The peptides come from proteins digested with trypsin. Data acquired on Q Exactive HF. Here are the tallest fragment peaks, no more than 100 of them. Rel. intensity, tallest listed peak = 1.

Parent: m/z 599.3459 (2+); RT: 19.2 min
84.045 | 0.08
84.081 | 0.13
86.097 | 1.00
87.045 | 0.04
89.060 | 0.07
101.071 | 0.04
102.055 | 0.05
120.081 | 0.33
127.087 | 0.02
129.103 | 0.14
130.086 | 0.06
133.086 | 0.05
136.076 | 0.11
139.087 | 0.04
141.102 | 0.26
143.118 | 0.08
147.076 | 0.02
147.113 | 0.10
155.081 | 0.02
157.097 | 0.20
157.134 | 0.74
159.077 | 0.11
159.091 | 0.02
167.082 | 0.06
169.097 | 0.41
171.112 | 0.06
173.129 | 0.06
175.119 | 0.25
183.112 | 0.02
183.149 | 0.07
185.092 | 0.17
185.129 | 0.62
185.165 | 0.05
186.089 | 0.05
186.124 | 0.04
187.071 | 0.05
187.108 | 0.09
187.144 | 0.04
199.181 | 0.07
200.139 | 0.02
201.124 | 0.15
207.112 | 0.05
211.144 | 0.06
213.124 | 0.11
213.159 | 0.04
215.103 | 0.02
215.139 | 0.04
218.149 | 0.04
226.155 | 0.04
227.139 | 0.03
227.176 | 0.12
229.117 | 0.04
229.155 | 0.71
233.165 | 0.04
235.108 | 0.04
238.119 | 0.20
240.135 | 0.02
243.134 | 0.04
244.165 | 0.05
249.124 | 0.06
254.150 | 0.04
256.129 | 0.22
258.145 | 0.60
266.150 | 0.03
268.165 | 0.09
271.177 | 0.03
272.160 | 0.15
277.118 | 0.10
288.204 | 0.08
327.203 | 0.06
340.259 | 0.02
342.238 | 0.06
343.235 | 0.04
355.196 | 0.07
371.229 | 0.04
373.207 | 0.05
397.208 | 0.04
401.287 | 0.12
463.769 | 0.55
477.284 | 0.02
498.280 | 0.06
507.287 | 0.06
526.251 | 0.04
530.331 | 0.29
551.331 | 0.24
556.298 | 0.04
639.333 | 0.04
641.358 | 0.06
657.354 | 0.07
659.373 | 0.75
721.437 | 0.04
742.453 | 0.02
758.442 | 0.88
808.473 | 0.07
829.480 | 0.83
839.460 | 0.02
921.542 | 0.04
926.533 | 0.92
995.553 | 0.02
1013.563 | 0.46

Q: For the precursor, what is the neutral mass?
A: 1196.677 Da, where the mass equals 2 times (m/z − 1.00728).

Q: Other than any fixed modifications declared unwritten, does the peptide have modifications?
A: No modifications to list.

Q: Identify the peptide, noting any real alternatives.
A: TLGPAVEIRGGK
Match probability: 90%

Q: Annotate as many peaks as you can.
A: 84.081 -> Imm-K-NH3 | 86.097 -> Imm-L/I | 130.086 -> y1-NH3+ | 147.113 -> y1+ | 187.108 -> y2-NH3+ | 187.144 -> a2+ | 215.139 -> b2+ | 244.165 -> a3+ | 254.150 -> b3-H2O+ | 272.160 -> b3+ | 463.769 -> y9++ | 530.331 -> y5+ | 641.358 -> y6-H2O+ | 659.373 -> y6+ | 758.442 -> y7+ | 829.480 -> y8+ | 926.533 -> y9+